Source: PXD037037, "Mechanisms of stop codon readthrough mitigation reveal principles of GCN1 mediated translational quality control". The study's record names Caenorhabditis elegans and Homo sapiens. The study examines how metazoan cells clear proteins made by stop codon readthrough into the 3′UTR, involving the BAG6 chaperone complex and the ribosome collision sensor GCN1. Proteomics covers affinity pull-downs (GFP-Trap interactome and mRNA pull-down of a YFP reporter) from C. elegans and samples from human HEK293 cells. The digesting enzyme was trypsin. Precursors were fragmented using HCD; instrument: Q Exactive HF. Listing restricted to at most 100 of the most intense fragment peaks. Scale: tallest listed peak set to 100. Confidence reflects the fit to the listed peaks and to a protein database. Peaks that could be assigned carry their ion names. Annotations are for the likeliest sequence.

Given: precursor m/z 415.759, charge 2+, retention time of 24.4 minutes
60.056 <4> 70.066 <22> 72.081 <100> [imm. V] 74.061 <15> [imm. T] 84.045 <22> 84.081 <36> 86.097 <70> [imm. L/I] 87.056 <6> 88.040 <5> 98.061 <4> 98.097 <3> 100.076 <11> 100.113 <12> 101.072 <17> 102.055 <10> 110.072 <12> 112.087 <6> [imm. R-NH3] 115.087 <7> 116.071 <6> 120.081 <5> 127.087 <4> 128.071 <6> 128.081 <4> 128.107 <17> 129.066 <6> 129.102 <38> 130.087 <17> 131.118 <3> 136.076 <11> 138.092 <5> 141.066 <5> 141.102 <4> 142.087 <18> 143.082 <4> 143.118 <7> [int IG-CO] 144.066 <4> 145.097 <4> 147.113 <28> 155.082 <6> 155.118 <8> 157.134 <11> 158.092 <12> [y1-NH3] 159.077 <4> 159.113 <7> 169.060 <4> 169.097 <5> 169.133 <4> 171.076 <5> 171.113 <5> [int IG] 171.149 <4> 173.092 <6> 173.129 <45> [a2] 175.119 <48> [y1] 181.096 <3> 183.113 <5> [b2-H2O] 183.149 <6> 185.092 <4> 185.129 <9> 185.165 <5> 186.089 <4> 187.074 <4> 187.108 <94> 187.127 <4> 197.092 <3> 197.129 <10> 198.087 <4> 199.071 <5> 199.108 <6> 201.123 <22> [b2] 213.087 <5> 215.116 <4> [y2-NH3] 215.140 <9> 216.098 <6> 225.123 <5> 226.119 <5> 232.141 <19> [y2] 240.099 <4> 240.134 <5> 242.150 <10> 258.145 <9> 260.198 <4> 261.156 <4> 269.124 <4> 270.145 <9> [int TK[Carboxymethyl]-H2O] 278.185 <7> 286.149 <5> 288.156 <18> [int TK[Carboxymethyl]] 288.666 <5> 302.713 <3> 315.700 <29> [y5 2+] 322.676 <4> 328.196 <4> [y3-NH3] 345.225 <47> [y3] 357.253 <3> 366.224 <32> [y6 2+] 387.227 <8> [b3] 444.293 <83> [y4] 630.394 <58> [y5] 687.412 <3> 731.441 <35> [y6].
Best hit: VTK[Carboxymethyl]VIGR
Confidence: 60%
Lower-ranked matches: VTK[Carboxymethyl]VLGR 15%
Neutral mass: 829.503 Da